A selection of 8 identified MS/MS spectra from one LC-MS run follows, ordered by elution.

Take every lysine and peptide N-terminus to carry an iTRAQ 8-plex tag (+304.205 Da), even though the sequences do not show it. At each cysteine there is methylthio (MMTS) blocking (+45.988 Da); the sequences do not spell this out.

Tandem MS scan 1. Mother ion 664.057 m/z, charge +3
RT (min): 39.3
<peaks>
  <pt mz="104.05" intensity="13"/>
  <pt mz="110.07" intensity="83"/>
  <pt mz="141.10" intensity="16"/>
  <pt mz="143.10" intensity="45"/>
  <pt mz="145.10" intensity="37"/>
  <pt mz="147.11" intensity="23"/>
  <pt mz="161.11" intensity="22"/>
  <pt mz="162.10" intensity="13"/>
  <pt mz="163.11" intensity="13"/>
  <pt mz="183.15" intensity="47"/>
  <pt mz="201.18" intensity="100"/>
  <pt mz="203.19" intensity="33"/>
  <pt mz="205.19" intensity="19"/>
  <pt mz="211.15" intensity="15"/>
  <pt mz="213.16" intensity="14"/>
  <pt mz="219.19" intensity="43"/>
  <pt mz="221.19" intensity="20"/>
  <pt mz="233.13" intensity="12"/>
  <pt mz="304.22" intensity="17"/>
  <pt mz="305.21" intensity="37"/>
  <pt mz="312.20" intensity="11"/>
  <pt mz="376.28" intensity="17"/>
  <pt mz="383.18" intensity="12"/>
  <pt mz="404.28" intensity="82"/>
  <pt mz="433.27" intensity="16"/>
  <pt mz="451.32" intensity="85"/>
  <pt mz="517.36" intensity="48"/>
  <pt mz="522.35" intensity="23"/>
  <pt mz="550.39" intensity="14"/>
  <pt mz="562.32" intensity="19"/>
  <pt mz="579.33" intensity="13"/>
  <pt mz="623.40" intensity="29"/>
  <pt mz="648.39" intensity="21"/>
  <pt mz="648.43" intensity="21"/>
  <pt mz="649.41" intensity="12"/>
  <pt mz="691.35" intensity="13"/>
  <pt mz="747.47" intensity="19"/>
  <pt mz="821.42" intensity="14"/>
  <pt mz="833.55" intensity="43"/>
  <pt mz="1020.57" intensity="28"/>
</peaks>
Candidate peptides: {"VIMVTGDHPITAK": "99%"}
Formula: C75[13C]14H152N22[15N]2O24S
Matched intensity: 43%
Residues the ladder does not order: M3-V4, T5-D7, P9-I10
Ion assignments: 451.32 (y1), 522.35 (y2), 623.40 (y3), 312.20 (y3 2+), 833.55 (y5), 404.28 (b1), 517.36 (b2), 747.47 (b4), 1020.57 (b7), 579.33 (b8 2+), 376.28 (a1), 104.05 (immonium M), 110.07 (immonium H)

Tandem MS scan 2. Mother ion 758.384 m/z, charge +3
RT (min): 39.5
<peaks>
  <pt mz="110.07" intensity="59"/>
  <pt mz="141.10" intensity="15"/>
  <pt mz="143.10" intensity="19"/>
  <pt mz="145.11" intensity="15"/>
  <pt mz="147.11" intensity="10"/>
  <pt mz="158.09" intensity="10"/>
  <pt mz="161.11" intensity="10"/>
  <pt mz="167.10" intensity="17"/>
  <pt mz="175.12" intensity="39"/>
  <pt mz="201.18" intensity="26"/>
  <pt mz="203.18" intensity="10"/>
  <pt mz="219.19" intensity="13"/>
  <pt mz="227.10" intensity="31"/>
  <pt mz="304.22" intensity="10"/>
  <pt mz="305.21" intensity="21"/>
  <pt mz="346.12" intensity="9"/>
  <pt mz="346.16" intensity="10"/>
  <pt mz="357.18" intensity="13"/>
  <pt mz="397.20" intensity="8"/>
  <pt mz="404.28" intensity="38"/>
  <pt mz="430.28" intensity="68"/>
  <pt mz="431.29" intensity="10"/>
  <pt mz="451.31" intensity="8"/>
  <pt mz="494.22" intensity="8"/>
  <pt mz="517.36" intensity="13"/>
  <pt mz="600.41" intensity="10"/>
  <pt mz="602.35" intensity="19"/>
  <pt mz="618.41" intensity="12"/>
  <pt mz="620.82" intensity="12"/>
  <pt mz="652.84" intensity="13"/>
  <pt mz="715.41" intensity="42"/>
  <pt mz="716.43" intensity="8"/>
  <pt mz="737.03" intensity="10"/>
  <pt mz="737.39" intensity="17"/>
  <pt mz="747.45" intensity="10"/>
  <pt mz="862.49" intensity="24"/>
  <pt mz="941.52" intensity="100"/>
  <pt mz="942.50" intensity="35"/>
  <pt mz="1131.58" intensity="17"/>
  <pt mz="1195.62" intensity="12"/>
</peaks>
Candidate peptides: {"VLTEDEM(+15.99)GHPEIGDAIAR": "99%"}
Formula: C89[13C]7H157N26[15N]O34S
Matched intensity: 60%
Protein: Farnesyl pyrophosphate synthase (FDPS, P14324)
Location: 93-110
Organism: Homo sapiens
Residues the ladder does not order: E6-H9, P10-E11, I12-D14, A15-A17
Ion assignments: 175.12 (y1), 430.28 (y4), 715.41 (y7), 941.52 (y9), 404.28 (b1), 517.36 (b2), 618.41 (b3), 747.45 (b4), 862.49 (b5), 158.09 (y1-NH3), 600.41 (b3-H2O), 1131.58 (b8-CH4SO), 227.10 (int(PE)), 110.07 (immonium H), 305.21 (intact tag)

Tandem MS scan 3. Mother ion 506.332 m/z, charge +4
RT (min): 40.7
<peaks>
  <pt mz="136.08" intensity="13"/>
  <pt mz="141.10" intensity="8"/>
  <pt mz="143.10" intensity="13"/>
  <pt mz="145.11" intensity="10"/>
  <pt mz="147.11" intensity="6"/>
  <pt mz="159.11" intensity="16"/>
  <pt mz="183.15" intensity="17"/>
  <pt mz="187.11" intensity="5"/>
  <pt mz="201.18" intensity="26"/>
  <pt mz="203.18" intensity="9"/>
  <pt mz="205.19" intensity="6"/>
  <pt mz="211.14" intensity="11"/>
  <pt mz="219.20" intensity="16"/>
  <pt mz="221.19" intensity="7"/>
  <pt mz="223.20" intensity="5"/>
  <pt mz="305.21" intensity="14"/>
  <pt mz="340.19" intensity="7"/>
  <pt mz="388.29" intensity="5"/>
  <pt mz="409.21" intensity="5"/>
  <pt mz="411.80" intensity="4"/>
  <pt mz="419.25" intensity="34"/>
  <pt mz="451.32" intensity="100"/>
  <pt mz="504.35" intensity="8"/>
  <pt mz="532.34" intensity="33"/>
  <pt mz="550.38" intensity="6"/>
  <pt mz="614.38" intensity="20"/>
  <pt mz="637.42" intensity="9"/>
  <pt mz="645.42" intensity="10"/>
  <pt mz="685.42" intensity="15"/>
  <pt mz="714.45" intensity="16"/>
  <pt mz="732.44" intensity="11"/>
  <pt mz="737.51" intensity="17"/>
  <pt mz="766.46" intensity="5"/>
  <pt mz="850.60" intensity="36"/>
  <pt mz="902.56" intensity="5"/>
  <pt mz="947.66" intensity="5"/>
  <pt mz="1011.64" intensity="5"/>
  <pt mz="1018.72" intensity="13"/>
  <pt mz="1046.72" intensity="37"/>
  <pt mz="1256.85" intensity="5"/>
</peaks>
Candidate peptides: {"KLPVPLESVK": "99%"}
Formula: C73[13C]21H164N21[15N]3O23
Matched intensity: 41%
Residues the ladder does not order: P5-L6
Ion assignments: 451.32 (y1), 550.38 (y2), 637.42 (y3), 766.46 (y4), 737.51 (b1), 850.60 (b2), 947.66 (b3), 1046.72 (b4), 1256.85 (b6), 1018.72 (a4), 305.21 (intact tag)

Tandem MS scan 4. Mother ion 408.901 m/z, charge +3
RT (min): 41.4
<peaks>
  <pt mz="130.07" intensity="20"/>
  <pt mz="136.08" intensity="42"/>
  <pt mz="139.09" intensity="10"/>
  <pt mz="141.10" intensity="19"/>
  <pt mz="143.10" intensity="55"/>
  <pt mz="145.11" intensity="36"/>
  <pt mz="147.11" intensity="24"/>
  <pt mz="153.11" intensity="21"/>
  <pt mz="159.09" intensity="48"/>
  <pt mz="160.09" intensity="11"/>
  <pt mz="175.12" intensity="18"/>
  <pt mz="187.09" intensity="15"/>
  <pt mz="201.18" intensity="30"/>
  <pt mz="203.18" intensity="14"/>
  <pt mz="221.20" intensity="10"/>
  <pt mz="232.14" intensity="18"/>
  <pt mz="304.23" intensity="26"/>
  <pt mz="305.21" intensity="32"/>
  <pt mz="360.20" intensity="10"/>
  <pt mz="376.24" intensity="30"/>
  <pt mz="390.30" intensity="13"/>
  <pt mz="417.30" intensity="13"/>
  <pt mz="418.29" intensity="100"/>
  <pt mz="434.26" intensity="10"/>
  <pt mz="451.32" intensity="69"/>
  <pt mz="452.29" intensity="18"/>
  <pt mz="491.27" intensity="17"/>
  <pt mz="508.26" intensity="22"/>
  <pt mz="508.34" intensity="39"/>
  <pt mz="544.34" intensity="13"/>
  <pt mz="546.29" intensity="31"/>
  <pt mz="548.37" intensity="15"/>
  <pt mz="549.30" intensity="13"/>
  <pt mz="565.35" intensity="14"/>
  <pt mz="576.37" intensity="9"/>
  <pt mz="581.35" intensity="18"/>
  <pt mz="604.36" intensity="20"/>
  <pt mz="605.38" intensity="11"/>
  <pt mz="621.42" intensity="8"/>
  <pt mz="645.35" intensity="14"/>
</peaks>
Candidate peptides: {"EGLLFEGR": "90%"}
Formula: C48[13C]7H89N14[15N]O16
Matched intensity: 12%
Protein: Hexokinase-1 (HK1, P19367)
Location: 316-323
Organism: Homo sapiens
Residues the ladder does not order: F5-E6
Ion assignments: 175.12 (y1), 232.14 (y2), 508.26 (y4), 434.26 (b1), 491.27 (b2), 604.36 (b3), 576.37 (a3)

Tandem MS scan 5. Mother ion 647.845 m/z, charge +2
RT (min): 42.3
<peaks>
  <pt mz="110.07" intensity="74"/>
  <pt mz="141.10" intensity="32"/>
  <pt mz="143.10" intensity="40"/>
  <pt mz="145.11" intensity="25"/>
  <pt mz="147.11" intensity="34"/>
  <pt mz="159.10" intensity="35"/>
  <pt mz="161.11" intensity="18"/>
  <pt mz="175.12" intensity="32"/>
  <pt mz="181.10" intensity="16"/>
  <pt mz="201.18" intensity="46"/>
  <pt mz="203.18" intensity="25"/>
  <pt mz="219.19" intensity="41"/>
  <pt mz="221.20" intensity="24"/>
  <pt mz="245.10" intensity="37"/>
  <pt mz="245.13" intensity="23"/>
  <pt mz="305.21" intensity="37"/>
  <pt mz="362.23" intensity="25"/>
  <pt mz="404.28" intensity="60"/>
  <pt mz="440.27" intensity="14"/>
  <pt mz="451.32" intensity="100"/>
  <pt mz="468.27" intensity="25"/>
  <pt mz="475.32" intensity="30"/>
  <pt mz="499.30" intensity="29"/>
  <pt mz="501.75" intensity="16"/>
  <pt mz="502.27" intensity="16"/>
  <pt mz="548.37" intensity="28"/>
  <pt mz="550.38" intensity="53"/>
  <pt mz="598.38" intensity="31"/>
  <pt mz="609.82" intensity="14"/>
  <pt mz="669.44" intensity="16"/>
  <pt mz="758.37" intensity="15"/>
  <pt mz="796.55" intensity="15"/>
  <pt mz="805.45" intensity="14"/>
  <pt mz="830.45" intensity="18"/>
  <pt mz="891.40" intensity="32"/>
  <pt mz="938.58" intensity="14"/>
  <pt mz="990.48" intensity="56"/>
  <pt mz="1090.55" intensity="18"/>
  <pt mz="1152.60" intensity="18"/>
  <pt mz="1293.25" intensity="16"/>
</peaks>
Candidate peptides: {"VSQWWER": "85%"}
Formula: C53[13C]7H87N16[15N]O15
Matched intensity: 11%
Protein: Very-long-chain (3R)-3-hydroxyacyl-CoA dehydratase 3 (HACD3, Q9P035)
Location: 86-92
Organism: Homo sapiens
Residues the ladder does not order: S2-W4, W5-E6
Ion assignments: 175.12 (y1), 891.40 (y6), 404.28 (b1), 805.45 (b4)

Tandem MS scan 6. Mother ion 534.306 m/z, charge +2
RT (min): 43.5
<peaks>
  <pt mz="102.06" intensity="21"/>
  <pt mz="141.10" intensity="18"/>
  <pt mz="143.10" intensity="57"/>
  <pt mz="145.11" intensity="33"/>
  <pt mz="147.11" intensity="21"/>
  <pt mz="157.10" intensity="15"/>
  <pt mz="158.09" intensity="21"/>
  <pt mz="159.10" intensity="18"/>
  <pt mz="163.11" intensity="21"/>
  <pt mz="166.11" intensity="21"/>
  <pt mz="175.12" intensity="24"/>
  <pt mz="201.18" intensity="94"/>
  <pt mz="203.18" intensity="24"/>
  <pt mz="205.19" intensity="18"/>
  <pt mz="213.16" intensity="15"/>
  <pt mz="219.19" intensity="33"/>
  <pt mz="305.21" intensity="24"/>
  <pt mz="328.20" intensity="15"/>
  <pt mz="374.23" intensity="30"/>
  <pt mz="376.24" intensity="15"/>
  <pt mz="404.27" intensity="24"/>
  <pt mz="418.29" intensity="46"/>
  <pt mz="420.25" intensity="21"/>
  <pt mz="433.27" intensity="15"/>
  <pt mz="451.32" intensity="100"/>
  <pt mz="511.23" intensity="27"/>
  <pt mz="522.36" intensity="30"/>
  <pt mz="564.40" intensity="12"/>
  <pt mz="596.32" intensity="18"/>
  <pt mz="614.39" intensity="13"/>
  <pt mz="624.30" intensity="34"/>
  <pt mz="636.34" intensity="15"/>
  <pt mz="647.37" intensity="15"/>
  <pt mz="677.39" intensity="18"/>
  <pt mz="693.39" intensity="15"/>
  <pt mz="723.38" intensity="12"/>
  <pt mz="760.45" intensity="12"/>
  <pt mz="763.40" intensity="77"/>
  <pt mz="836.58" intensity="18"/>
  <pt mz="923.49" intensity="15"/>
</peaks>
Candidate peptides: {"CGLVIGR": "98%"}
Formula: C38[13C]7H82N13[15N]O11S2
Matched intensity: 15%
Protein: Far upstream element-binding protein 2 (KHSRP, Q92945)
Location: 436-442
Organism: Homo sapiens
Residues the ladder does not order: I5-G6
Ion assignments: 175.12 (y1), 614.39 (y6), 511.23 (b2), 624.30 (b3), 723.38 (b4), 158.09 (y1-NH3), 328.20 (y3-NH3), 596.32 (a3)

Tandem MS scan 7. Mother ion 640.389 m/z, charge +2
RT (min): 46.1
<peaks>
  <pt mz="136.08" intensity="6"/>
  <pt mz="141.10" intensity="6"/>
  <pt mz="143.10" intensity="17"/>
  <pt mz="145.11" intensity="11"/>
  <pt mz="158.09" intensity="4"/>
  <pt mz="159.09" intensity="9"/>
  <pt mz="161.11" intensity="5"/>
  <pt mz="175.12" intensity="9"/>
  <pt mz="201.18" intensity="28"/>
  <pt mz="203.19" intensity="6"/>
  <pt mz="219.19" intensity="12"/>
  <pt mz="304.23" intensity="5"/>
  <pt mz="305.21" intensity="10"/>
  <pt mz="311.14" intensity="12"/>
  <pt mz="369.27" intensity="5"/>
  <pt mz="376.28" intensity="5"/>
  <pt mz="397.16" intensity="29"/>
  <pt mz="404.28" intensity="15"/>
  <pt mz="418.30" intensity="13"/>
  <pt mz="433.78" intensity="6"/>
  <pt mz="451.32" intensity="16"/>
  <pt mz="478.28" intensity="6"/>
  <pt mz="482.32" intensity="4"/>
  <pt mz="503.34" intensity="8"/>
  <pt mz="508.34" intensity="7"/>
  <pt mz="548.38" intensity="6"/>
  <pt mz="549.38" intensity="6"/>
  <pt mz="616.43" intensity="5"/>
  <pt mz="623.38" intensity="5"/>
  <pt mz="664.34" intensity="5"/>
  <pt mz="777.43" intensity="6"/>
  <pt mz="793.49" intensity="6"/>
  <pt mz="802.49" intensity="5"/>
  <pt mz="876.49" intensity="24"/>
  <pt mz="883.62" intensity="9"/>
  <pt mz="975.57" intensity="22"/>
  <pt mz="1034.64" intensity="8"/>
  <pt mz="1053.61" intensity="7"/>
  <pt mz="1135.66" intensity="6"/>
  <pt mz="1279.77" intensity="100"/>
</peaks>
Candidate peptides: {"VVLGEFGVR": "99%"}
Formula: C52[13C]7H98N15[15N]O15
Matched intensity: 42%
Protein: DNA-directed RNA polymerases I and III subunit RPAC1 (POLR1C, O15160)
Location: 14-22
Organism: Homo sapiens
Residues the ladder does not order: G4-E5, F6-V8
Ion assignments: 175.12 (y1), 478.28 (y4), 664.34 (y6), 777.43 (y7), 876.49 (y8), 404.28 (b1), 503.34 (b2), 616.43 (b3), 802.49 (b5), 158.09 (y1-NH3), 376.28 (a1), 1279.77 (p), 305.21 (intact tag)

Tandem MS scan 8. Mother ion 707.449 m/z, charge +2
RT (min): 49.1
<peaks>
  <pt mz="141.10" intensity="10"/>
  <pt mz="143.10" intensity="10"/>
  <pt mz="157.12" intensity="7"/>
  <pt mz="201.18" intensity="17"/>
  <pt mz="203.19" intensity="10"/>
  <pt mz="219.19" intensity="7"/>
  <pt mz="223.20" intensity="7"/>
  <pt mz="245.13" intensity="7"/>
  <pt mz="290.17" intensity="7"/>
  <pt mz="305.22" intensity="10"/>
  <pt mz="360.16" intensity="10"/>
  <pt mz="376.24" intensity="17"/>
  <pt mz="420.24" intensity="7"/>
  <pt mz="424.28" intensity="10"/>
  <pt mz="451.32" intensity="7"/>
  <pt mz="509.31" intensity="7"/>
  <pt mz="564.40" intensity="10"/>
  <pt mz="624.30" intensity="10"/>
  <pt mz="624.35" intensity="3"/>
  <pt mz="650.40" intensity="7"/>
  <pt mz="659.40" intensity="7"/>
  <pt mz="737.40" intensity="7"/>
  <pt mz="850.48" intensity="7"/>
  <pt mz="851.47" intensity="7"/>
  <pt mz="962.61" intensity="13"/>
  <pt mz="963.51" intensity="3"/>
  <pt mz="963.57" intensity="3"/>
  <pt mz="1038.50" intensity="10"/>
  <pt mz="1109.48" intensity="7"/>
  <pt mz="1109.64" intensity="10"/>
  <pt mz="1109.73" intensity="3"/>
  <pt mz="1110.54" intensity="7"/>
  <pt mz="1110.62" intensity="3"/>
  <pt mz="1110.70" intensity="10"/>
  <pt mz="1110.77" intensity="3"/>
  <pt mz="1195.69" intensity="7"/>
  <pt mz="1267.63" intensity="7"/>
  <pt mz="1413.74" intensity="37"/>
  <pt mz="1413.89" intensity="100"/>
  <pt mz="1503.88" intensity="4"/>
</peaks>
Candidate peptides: {"FGDLILK": "90%"}
Formula: C53[13C]14H112N14[15N]2O16
Matched intensity: 13%
Residues the ladder does not order: G2-L4
Ion assignments: 451.32 (y1), 564.40 (y2), 962.61 (y6), 737.40 (b4), 850.48 (b5), 963.57 (b6), 424.28 (a1)

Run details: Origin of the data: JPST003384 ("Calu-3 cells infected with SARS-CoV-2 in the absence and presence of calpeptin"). Species of origin: Homo sapiens. Recorded for this sample: strain: Calu-3; material: cells. Protease used: trypsin. The measurements were made on TripleTOF 5600.